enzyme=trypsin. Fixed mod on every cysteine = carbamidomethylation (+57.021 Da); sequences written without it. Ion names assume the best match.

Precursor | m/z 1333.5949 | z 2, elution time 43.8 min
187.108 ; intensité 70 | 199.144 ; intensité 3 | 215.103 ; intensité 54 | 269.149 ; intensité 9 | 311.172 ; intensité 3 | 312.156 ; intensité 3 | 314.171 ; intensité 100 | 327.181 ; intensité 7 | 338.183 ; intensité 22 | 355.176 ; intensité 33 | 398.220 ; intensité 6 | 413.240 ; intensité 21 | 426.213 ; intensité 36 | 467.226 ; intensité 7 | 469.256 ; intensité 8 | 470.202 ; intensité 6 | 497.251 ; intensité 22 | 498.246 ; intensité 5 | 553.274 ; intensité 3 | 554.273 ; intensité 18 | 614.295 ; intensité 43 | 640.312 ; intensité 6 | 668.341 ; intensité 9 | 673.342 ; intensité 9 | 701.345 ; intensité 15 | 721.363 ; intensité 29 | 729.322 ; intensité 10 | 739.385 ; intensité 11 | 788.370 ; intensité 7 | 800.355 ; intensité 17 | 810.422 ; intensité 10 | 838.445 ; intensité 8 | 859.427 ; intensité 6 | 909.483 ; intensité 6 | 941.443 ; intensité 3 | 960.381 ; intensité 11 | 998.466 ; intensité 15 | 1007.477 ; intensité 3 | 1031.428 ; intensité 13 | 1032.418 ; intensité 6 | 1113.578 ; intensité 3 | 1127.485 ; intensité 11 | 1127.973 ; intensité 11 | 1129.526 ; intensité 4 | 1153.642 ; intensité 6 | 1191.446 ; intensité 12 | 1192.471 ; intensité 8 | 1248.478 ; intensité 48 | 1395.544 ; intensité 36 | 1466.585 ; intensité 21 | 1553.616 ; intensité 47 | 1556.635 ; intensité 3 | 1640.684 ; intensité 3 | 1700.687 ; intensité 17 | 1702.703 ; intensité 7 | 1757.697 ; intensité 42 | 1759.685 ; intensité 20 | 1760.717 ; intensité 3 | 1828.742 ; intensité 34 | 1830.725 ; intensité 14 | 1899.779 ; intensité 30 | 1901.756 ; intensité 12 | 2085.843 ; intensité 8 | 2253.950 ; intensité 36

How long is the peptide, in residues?
24 residues long.

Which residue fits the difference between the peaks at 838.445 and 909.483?
Between the peaks lies a gap of 71.038, matching alanine (A), for which the residue mass is 71.037.

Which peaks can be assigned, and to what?
338.183	y2 +YR
467.226	y3 +E
614.295	y4 +F
729.322	y5 +D
800.355	y6 +A
960.381	y7 +C
1031.428	y8 +A
1191.446	y9 +C
1248.478	y10 +G
1395.544	y11 +F
1466.585	y12 +A
1553.616	y13 +S
1700.687	y14 +F
1757.697	y15 +G
1828.742	y16 +A
1899.779	y17 +A
2085.843	y18 +W
2253.950	y20 +PA
1127.485	y20 2+
215.103	b2 +DV
314.171	b3 +V
413.240	b4 +V
838.445	b8
909.483	b9 +A
1113.578	b11 +GF
187.108	a2
199.144	int(VV)
355.176	int(PAW)
426.213	int(PAWA)
497.251	int(PAWAA)
554.273	int(PAWAAG)

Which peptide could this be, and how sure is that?
DVVVPAWAAGFSAFGCACADFEYR 99%

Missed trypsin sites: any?
The peptide contains none.